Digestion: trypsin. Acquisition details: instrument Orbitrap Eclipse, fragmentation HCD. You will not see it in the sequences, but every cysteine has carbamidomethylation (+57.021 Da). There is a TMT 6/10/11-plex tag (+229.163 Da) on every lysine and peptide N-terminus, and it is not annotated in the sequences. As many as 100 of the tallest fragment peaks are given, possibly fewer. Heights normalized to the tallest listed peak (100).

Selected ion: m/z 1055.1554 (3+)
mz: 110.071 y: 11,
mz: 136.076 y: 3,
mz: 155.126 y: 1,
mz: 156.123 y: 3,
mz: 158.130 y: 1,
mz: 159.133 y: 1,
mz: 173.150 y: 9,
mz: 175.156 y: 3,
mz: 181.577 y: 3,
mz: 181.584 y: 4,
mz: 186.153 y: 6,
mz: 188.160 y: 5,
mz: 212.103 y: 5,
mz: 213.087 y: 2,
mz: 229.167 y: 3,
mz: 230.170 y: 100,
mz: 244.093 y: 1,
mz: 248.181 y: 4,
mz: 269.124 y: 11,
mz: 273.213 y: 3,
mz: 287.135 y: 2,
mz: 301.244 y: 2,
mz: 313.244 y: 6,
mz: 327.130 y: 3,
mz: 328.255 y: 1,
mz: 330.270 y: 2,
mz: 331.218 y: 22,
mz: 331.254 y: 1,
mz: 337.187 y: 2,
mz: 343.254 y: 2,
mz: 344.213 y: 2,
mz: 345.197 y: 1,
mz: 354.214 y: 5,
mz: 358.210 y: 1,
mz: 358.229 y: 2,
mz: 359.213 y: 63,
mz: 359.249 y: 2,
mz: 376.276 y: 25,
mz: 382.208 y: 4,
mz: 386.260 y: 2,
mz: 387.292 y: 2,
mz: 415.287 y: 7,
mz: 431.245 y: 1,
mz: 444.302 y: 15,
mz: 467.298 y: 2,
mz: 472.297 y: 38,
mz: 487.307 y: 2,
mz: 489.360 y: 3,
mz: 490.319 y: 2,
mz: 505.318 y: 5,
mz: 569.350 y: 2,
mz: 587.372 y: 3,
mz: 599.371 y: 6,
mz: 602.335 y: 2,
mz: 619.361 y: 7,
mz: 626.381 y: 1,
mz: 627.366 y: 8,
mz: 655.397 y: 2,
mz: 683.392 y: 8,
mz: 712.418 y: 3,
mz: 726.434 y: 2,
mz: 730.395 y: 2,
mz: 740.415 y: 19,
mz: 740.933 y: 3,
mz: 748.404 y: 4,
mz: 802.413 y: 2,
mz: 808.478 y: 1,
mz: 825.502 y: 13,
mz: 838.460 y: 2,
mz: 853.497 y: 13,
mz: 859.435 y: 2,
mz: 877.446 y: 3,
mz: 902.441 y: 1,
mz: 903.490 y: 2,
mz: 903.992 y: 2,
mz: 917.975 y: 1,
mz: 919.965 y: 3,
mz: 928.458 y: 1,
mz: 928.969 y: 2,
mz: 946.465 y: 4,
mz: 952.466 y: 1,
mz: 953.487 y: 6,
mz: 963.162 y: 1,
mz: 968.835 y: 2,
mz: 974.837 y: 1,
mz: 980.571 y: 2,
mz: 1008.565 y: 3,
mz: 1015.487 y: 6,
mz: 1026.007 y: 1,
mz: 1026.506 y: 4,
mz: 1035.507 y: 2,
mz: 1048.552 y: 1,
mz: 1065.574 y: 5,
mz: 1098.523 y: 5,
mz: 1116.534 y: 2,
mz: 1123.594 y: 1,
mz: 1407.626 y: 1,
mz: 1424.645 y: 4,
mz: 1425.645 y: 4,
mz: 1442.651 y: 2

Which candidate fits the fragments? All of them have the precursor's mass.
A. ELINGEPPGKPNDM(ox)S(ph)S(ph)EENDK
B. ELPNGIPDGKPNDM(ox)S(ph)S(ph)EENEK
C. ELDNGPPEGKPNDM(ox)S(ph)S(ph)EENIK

ELPNGIPDGKPNDM(ox)S(ph)S(ph)EENEK, option B.

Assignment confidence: confident
Ions assigned: 376.28 -> y1; 505.32 -> y2; 619.36 -> y3; 748.40 -> y4; 877.45 -> y5; 359.21 -> b1; 472.30 -> b2; 569.35 -> b3; 683.39 -> b4; 740.42 -> b5; 853.50 -> b6; 1065.57 -> b8; 903.49 -> b13++; 359.25 -> y1-NH3; 487.31 -> y2-H2O; 602.34 -> y3-NH3; 730.40 -> y4-H2O; 859.44 -> y5-H2O; 946.47 -> y6-H3PO4; 1048.55 -> b8-NH3; 331.22 -> a1; 444.30 -> a2; 655.40 -> a4; 712.42 -> a5; 825.50 -> a6; 212.10 -> internal-PN; 213.09 -> internal-PD; 244.09 -> internal-EN; 269.12 -> internal-PNG; 327.13 -> internal-PND; 382.21 -> internal-LPNG; 387.29 -> internal-GK-CO; 415.29 -> internal-GK; 626.38 -> internal-GKPN; 627.37 -> internal-PDGK; 838.46 -> internal-PDGKPN; 230.17 -> whole tag; 903.99 -> b13++ iso1